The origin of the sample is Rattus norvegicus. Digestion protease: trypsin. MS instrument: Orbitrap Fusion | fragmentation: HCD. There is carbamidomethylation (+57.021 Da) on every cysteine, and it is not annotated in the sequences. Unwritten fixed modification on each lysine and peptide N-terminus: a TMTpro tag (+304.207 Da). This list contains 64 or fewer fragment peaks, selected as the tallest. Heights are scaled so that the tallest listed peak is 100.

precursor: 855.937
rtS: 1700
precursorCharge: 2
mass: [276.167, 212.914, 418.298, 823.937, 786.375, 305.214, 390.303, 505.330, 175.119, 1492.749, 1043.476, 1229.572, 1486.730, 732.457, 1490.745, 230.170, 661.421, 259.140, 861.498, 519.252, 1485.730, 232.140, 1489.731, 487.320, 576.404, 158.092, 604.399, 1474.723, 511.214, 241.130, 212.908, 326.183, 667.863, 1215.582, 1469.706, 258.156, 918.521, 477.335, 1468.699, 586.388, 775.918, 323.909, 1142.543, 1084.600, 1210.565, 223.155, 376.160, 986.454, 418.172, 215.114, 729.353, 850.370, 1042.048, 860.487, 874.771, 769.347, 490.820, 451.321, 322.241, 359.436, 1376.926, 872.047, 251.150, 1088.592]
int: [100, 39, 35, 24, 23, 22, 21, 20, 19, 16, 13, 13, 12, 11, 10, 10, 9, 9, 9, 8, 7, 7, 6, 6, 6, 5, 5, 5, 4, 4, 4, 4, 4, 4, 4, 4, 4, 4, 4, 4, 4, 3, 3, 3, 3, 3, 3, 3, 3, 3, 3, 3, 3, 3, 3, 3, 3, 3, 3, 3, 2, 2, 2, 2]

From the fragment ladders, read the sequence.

A precursor at m/z 855.937 with charge 2+ means a neutral mass of 1709.859 Da.

In the y series, reading runs from the C-terminus and begins at water plus a proton (19.018):
y1 175.119: +156.101 = R
y2 276.167: +101.048 = T
y? 850.370: +574.203 = a gap (residues unknown)
From the final y ion to the whole peptide (MH+): 860.50 = a gap (residues unknown)

b ladder as read from the N-terminus, with a proton (1.007) as the base:
b1 418.298: +417.291 = L/I with the terminal +304.21
b2 505.330: +87.032 = S
b3 604.399: +99.069 = V
b4 661.421: +57.022 = G
b5 732.457: +71.036 = A
b6 861.498: +129.041 = E
b7 918.521: +57.023 = G

The complement of y 276.167 lies 517.19 from b 918.521: a gap (residues unknown)

Result: LSVGAEG(517.19 Da)TR, incomplete where a mass is shown. L = Leu or Ile.

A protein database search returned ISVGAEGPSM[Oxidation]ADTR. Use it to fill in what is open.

The gap of 517.19 is PSM[Oxidation]AD, calculated 517.184.
Peptide mass: 1709.858 Da (calculated).

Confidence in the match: near certain, 99%
Labelled peaks: y2 276.167 | b1 418.298 | p-64^2 823.937 | y8-64 786.375 | whole tag 305.214 | a1 390.303 | b2 505.330 | y1 175.119 | y11-64 1043.476 | y13-64 1229.572 | b5 732.457 | b4 661.421 | y2-17 259.140 | b6 861.498 | b2-18 487.320 | a3 576.404 | y1-17 158.092 | b3 604.399 | y2-18 258.156 | b7 918.521 | a2 477.335 | b3-18 586.388 | y12-64 1142.543 | b9-18 1084.600 | y10-64 986.454 | y7-64 729.353 | y8 850.370